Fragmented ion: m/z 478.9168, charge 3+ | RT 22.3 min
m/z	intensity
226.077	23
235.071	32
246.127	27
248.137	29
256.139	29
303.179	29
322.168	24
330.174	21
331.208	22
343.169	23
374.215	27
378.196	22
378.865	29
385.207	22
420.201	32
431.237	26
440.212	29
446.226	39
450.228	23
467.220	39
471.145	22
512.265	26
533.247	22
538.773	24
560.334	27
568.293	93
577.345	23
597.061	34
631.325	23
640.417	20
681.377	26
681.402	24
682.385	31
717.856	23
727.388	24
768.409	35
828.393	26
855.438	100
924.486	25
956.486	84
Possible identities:
1. DLIHTSSLGHAQR | 99%
Modified residues: none
Theoretical neutral mass: 1433.7375 Da
Mass error: -6.2 ppm
Neutral mass: 1433.729 Da
Stretches of unproven order: D1-H4, Q12-R13
Marked peaks:
| m/z | ion |
|---|---|
| 256.139 | y4(2+) |
| 303.179 | y2 |
| 374.215 | y3 |
| 538.773 | y10-NH3(2+) |
| 568.293 | y5 |
| 681.377 | y6 |
| 768.409 | y7 |
| 855.438 | y8 |
| 924.486 | b9 |
| 956.486 | y9 |

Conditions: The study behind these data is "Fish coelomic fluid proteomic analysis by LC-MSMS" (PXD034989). The peptides result from digestion with trypsin. The instrument was timsTOF Pro.